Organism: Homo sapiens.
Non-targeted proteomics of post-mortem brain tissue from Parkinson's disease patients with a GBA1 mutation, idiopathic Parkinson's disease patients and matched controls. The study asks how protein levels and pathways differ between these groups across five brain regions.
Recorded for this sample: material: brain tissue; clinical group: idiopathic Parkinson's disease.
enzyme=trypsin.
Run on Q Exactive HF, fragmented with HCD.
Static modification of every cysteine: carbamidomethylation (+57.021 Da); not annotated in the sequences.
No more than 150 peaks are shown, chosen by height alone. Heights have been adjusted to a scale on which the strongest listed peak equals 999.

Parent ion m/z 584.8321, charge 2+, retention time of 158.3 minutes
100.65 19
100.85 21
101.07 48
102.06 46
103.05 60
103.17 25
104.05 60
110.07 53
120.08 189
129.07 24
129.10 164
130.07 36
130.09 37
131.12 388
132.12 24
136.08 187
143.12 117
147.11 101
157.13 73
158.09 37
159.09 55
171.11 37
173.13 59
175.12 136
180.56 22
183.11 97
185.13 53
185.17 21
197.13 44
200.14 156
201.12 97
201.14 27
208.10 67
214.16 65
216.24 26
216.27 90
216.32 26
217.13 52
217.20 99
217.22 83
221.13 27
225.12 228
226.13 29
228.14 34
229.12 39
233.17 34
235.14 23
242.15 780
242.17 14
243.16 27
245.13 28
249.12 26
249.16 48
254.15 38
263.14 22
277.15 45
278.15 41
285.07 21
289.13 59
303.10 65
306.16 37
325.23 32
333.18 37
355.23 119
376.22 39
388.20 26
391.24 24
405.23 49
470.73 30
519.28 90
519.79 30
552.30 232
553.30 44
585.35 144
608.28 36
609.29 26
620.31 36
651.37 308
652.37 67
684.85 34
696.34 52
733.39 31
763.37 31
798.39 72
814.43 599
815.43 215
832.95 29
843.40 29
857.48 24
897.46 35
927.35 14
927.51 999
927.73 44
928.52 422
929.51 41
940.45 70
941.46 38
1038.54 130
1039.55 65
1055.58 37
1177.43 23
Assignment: LQLYVFVMR
Confidence in the match: 99%
Modifications: none | Monoisotopic mass: 1167.6474 Da | Matched intensity: 59% | Precursor neutral mass: 1167.650 Da | Order not fixed by the main ion series: none
Peak identities:
- 101.07: imm Q
- 104.05: imm M
- 120.08: imm F
- 136.08: imm Y
- 158.09: y1-NH3
- 175.12: y1
- 214.16: a2
- 225.12: b2-NH3
- 226.13: b2-NH3 iso1
- 235.14: int YV-CO
- 242.15: b2
- 243.16: b2 iso1
- 249.16: int LY-CO
- 263.14: int YV
- 277.15: int LY
- 289.13: y2-NH3
- 306.16: y2
- 355.23: b3
- 376.22: int LYV
- 405.23: y3
- 552.30: y4
- 553.30: y4 iso1
- 651.37: y5
- 652.37: y5 iso1
- 814.43: y6
- 815.43: y6 iso1
- 927.51: y7
- 928.52: y7 iso1
- 1038.54: y8-NH3
- 1039.55: y8-NH3 iso1
- 1055.58: y8